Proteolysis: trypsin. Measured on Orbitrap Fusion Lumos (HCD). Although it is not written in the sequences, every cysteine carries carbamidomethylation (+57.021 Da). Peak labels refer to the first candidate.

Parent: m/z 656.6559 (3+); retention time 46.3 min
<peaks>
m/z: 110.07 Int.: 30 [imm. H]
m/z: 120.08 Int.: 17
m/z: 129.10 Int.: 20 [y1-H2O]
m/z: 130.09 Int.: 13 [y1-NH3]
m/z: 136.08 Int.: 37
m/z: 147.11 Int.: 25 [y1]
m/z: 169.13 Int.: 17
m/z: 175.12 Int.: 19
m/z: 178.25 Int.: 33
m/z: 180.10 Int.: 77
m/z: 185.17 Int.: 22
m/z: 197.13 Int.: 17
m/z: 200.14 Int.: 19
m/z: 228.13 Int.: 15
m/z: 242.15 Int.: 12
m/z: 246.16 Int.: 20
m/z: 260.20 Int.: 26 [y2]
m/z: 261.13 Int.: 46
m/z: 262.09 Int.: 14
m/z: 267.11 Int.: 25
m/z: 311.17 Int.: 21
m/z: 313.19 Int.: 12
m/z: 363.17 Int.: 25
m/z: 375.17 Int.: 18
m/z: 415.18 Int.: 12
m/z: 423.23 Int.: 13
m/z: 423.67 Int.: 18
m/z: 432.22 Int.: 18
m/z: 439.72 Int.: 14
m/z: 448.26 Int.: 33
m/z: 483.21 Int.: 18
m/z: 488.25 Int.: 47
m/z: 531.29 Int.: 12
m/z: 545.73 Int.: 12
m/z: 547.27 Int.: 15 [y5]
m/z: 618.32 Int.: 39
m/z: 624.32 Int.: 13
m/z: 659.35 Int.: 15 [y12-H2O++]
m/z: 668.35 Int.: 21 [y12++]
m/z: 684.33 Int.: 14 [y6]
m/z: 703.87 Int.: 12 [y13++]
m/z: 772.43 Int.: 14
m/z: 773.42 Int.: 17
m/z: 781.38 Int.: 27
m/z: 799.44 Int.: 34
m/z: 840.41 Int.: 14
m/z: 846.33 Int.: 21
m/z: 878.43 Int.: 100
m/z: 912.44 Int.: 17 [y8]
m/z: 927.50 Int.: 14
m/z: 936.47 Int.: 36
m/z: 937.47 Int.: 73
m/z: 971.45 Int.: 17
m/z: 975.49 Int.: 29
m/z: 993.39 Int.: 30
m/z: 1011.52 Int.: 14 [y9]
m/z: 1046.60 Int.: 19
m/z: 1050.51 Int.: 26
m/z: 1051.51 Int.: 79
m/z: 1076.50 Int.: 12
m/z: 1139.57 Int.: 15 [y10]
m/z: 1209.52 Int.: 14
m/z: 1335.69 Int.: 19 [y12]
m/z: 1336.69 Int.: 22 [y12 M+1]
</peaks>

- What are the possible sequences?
    MGSTGQAPVQVDIHGDDLK: 99%

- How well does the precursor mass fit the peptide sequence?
  By calculation the m/z is 656.6546, which means an error of +2.0 ppm.

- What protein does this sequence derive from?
  Acriflavin resistance protein (Moth_2369, Q2RFY8), residues 665 to 683 (other genes whose proteins hold it: 1).

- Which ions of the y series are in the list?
  y1, y2, y5, y6, y8, y9, y10, y12 and y13.